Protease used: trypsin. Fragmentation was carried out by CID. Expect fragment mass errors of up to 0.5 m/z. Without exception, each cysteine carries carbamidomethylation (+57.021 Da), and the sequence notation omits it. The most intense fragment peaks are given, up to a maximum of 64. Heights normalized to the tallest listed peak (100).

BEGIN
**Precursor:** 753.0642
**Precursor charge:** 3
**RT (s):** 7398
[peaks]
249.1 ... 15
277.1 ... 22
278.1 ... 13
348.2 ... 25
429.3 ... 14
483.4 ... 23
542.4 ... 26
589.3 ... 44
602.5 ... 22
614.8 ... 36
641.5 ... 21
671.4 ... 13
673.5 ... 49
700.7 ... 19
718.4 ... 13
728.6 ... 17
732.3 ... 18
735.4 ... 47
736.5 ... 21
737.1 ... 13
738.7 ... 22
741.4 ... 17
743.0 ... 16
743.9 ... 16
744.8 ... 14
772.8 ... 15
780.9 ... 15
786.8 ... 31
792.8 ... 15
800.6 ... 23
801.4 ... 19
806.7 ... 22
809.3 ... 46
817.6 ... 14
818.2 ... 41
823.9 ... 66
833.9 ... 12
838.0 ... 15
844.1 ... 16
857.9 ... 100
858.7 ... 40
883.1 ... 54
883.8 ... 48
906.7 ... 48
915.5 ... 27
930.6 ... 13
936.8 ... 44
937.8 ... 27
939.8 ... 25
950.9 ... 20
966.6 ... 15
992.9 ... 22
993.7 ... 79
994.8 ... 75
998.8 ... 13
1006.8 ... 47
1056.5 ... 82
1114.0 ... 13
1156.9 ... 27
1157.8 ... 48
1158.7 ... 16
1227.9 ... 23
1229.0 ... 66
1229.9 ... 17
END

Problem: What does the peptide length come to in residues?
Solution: 20 residues in total.

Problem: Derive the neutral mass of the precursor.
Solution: 2256.171 Da, from (m/z − 1.00728) × 3.

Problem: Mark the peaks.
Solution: 1056.5 is b19^2; 673.5 is y6; 1006.8 is b18^2; 809.3 is y14^2; 786.8 is y7; 915.5 is y8; 542.4 is b5; 602.5 is y5; 641.5 is b6; 950.9 is y17^2; 429.3 is b4

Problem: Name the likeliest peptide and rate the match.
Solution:
#1 MIIAIVQDQDSQELADQLVK [99%]

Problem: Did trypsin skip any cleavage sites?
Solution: None were missed.

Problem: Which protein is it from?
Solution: Uncharacterized protein (NWMN_0447, A0A0H3K740), residues 3 to 22.